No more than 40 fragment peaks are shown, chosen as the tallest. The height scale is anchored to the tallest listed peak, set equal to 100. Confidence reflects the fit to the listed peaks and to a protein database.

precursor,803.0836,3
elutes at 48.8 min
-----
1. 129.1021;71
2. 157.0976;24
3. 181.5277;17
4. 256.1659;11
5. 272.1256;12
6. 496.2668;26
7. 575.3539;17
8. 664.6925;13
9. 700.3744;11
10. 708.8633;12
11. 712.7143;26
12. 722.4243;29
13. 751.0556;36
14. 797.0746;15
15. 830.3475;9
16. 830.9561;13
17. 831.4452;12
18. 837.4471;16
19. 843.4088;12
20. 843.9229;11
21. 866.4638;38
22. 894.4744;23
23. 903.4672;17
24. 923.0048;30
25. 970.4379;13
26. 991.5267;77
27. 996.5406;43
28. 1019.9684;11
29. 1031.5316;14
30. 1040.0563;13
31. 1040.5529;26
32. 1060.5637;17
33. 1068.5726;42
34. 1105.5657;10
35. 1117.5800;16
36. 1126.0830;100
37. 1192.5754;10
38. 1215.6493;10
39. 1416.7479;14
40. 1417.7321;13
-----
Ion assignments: 575.35 -> y5, 722.42 -> y6 +F, 837.45 -> y7 +D, 894.47 -> y8 +G, 991.53 -> y9 +P, 496.27 -> y9^2+, 1105.57 -> y10 +N, 830.96 -> y15^2+, 866.46 -> y16^2+ +A, 923.00 -> y17^2+ +L, 996.54 -> y18^2+ +F, 1040.06 -> y19^2+ +S, 1068.57 -> y20^2+ +G, 712.71 -> y20^3+, 1126.08 -> y21^2+ +D, 751.06 -> y21^3+, 157.10 -> b2 +GV, 272.13 -> b3 +D, 903.47 -> b9, 1215.65 -> b12 +PSK, 1416.75 -> b14 +SN, 708.86 -> b14^2+, 843.41 -> b17^2+ +PGD, 1031.53 -> y19-17^2+, 1117.58 -> y21-17^2+, 129.10 -> a2, 797.07 -> prec-18^3+, 1040.55 -> y19^2+ isotope
Peptide: GVDGSFLARPSKSNPGDFTLSVR
Certainty: 99%
Mods: none
Elemental formula: C105H167N31O34
Error: -0.1 ppm
Cleavages seen: 15 of 22
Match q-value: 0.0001
Protein's organism: Homo sapiens

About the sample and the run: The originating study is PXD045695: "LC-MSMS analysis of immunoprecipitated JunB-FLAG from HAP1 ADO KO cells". Organism of origin: Homo sapiens. Sample conditions: strain: HAP1; material: cells; genotype: ADO knockout, transfected with JUNB-FLAG plasmid; health: chronic myelogenous leukemia derived cell line; treatment: non-targeting control siRNA; dose: 25 nM siRNA; medium: IMDM; extract: JUNB-FLAG immunoprecipitation (Flag-Trap), Arg-C digest. Instrument and fragmentation method: Orbitrap Eclipse, HCD.